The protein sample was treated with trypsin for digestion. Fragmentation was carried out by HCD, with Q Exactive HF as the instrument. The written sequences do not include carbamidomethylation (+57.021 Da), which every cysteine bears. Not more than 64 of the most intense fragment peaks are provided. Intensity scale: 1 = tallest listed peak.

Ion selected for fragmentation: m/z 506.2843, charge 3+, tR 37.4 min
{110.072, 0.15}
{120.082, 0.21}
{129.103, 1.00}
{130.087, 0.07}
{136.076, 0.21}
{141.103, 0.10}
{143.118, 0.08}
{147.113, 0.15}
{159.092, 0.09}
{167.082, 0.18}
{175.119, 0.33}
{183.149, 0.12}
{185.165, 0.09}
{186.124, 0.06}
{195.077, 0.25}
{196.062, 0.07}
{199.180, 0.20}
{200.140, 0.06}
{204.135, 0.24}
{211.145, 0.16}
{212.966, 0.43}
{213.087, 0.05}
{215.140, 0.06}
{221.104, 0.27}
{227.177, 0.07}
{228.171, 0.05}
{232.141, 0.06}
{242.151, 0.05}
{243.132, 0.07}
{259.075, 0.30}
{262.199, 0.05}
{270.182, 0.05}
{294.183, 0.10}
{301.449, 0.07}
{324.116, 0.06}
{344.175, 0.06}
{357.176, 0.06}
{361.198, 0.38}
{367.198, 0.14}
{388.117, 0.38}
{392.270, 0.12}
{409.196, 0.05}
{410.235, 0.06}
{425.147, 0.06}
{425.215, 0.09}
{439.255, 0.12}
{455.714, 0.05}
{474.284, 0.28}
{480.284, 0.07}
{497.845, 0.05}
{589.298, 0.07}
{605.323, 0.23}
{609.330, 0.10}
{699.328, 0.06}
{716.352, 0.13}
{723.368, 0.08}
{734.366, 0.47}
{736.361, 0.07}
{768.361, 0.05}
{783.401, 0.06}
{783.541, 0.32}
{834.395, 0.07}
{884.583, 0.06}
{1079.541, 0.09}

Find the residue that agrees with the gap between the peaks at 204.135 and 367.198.
They sit 163.063 apart, and that matches tyrosine (Y) (residue mass 163.063).

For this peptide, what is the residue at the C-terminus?
K, that is, lysine.

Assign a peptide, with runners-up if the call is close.
VKPLLDQNELYGK, 99%

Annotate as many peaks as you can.
129.103 y1-H2O; 130.087 y1-NH3; 136.076 Y immonium; 147.113 y1; 186.124 y2-H2O; 204.135 y2; 211.145 b2-NH3; 228.171 b2; 367.198 y3; 480.284 y4; 609.330 y5; 723.368 y6; 834.395 y7-NH3; 1079.541 y9

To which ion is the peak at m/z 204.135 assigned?
Peak m/z 204.135 -> y2: the last 2 residues (GK), charge 1+.